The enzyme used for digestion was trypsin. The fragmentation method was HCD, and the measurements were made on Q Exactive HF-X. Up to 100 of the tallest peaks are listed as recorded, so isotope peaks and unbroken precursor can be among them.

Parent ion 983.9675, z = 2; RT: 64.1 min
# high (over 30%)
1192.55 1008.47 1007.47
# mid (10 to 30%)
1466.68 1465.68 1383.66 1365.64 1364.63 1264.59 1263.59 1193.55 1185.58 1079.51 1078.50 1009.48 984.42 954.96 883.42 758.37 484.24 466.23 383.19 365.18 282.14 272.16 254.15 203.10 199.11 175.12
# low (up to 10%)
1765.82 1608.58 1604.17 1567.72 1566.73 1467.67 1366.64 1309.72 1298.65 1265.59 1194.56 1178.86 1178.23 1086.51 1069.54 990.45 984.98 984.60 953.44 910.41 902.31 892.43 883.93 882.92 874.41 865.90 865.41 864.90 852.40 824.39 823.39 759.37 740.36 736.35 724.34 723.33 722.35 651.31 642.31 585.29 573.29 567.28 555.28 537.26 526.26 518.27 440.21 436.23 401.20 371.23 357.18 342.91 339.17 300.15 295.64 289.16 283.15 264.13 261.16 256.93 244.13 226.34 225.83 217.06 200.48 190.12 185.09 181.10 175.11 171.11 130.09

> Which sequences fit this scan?
* TTPTTTTANAPSSGGWFNR (confidence 0.99)

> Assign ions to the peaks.
1007.47 y9; 1008.47 y9 iso1; 1192.55 y11; 1263.59 y12; 1078.50 y10; 1193.55 y11 iso1; 282.14 b3-H2O; 1365.64 y13 iso1; 1079.51 y10 iso1; 1364.63 y13; 1264.59 y12 iso1; 883.42 y17(2+) iso1; 199.11 TP internal; 484.24 b5-H2O; 1465.68 y14; 1466.68 y14 iso1; 383.19 b4-H2O; 175.12 y1; 1009.48 y9 iso2; 272.16 a3; 203.10 b2; 882.92 y17(2+); 883.93 y17(2+) iso2; 736.35 y6; 181.10 TP-H2O internal; 1194.56 y11 iso2; 1366.64 y13 iso2; 436.23 y3; 1567.72 y15 iso1; 175.11 a2; 874.41 y17-NH3(2+); 300.15 b3; 171.11 TP-CO internal; 401.20 b4; 1566.73 y15; 823.39 y7; 185.09 b2-H2O; 1467.67 y14 iso2; 990.45 y9-NH3; 289.16 y2; 573.29 PTTTTA internal; 910.41 y8; 1265.59 y12 iso2; 283.15 b3-H2O iso1; 824.39 y7 iso1; 585.29 b6-H2O

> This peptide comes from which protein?
GDPGTP exchange factor Sec2p (A0A0F7SN94), residues 229 to 247.

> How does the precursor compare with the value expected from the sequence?
A theoretical m/z of 983.9663 puts the error at +1.2 ppm.

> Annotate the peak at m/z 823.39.
At m/z 823.39 the ion is y7, which denotes the last 7 residues (SGGWFNR), charge 1+.

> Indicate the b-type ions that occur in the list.
b2, b3 and b4.